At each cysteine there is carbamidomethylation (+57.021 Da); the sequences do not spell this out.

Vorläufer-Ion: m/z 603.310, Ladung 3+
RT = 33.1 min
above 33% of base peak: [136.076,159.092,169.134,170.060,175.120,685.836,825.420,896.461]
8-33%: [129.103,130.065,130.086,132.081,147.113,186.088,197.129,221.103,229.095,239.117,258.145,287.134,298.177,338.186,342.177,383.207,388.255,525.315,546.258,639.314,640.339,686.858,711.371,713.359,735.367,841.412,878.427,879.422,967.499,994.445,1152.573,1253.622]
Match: WPVTATGQAANADHLQK (prob. 0.99)
PTMs: none
Intensity explained: 45%
Measured neutral mass: 1806.908 Da
Residues whose order the peaks leave open: W1-V3, T4-A5, L15-Q16
Fragment assignments:
  159.092 immonium W
  896.461 y8
  825.420 y7
  967.499 y9
  129.103 y1-18
  525.315 y4
  879.422 y8-17
  640.339 y5
  711.371 y6
  383.207 b3
  258.145 y2-17
  1253.622 y12
  147.113 y1
  713.359 b7
  388.255 y3
  1152.573 y11
  287.134 int. TGQ
  298.177 int. PVT
  130.086 y1-17
  841.412 b8

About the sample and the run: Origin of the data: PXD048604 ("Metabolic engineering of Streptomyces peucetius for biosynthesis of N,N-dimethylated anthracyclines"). Sampled organism(s): Streptomyces peucetius subsp. caesius. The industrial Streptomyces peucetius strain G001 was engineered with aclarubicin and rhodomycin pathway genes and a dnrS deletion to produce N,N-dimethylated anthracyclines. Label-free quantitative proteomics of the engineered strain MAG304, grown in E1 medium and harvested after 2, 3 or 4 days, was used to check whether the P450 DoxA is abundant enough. Proteins were digested with trypsin. MS/MS on Q Exactive HF, fragmentation by HCD.